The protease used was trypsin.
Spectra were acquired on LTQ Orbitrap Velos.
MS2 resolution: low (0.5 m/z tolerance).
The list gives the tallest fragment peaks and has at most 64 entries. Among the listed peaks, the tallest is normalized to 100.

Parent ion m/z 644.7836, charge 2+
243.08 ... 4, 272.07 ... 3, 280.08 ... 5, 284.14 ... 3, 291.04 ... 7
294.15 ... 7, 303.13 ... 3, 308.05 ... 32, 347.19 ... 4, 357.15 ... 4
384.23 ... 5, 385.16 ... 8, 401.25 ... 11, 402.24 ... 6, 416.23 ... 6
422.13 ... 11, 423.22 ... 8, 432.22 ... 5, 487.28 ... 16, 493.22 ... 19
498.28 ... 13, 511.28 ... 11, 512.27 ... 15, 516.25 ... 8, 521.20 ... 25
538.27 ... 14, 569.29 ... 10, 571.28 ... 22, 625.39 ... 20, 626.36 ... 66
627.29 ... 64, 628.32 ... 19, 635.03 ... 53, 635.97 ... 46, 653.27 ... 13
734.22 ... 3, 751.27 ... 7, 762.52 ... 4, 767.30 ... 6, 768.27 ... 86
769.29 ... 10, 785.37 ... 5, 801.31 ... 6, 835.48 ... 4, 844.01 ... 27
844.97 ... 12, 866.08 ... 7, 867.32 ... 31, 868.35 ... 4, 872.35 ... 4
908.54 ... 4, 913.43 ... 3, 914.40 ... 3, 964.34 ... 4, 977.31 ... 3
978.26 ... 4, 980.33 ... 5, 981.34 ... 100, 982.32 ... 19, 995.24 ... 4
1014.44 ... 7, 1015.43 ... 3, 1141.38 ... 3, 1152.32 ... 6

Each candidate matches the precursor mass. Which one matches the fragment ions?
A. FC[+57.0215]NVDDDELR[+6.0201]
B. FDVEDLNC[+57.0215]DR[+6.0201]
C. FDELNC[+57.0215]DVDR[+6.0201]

Candidate A. The b and y ion matches total 17 for A, 2 for B and 2 for C.

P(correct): 0.99
Assigned peaks: y2+ +LR[+6.0201] at 294.15 | y3+ +E at 423.22 | y4+ +D at 538.27 | y5+ +D at 653.27 | y6+ +D at 768.27 | y6++ at 385.16 | y7+ +V at 867.32 | y8+ +N at 981.34 | y9+ +C[+57.0215] at 1141.38 | y9++ at 571.28 | b2+ +FC[+57.0215] at 308.05 | b3+ +N at 422.13 | b4+ +V at 521.20 | b8+ at 995.24 | y8-NH3+ at 964.34 | b2-NH3+ at 291.04 | b6-NH3+ at 734.22 | b8-H2O+ at 977.31 | b8-NH3+ at 978.26 | a2+ at 280.08 | a4+ at 493.22 | y6+ M+1 at 769.29 | y7+ M+1 at 868.35 | y8+ M+1 at 982.32